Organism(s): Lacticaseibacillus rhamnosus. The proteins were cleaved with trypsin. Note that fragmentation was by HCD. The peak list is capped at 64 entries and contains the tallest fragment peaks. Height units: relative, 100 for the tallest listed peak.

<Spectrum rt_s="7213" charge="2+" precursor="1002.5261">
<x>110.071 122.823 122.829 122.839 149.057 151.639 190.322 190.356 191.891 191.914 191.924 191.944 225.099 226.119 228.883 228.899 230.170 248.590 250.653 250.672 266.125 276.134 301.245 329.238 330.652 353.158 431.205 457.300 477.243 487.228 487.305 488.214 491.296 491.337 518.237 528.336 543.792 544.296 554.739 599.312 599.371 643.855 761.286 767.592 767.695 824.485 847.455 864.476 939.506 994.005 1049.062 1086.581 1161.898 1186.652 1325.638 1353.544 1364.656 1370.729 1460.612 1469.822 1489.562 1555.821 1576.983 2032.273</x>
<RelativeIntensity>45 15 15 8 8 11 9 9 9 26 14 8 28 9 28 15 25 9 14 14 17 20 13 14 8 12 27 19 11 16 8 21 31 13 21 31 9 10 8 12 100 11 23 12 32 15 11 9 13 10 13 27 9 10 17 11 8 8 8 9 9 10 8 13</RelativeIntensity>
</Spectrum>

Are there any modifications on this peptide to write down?
Yes: a TMT 6/10/11-plex tag on the N-terminus.

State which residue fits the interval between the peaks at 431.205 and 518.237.
Gap 87.032: serine (S), residue mass 87.032.

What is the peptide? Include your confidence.
(+229.16)-VQAAPQFDVTTVSHQF
Confidence: 99%

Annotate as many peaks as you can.
Imm-H	110.071
intact tag	230.170
y2-H2O	276.134
a1	301.245
b1	329.238
int SHQ	353.158
y3	431.205
b2	457.300
int PQFD	488.214
y4	518.237
b3	528.336
b4	599.371
b6	824.485
precursor-NH3++	994.005
b8	1086.581
b11-NH3	1370.729